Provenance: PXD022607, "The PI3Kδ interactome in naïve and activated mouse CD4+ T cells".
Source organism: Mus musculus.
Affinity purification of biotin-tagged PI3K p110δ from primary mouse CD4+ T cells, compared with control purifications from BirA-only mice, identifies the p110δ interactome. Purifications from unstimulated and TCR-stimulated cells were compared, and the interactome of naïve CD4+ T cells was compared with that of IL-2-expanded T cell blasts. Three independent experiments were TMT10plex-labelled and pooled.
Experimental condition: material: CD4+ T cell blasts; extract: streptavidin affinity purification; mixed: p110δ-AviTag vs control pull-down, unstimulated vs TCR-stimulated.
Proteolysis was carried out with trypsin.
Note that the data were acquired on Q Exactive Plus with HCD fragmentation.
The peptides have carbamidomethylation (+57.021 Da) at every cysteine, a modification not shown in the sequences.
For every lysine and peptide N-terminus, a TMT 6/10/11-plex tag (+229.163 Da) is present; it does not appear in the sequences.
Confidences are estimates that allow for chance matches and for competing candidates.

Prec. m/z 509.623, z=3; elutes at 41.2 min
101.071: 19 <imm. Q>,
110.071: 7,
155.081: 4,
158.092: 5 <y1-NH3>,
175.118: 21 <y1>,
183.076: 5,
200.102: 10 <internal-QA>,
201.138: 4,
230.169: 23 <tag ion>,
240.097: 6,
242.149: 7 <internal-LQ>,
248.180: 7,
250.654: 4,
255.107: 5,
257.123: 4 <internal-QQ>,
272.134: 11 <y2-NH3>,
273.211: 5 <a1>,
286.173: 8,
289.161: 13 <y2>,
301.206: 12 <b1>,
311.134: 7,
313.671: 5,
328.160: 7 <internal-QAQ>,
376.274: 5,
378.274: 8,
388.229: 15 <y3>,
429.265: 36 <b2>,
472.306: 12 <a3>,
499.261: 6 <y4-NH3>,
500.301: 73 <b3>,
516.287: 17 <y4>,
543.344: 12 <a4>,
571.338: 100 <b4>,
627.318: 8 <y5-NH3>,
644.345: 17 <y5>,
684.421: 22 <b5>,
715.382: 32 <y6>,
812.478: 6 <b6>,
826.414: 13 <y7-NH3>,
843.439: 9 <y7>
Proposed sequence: AQAALQAQQVNR
ID confidence: secure
Matched intensity: 87% | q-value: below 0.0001 | Organism: Mus musculus